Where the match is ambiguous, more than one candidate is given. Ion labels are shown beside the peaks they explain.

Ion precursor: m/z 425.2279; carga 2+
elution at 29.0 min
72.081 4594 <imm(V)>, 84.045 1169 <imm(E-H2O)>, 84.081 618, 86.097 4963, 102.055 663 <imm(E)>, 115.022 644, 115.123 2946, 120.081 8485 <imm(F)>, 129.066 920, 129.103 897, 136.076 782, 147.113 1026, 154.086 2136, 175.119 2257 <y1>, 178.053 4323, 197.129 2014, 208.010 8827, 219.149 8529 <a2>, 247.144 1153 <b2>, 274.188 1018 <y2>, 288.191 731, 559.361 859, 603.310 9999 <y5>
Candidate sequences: {"FVAEEVR": "80%"}

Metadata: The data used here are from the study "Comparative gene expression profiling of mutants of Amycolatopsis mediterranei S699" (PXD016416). Taxonomy: Amycolatopsis mediterranei S699. The sample: material: cells. Digest: trypsin. Mass spectrometer: Q Exactive.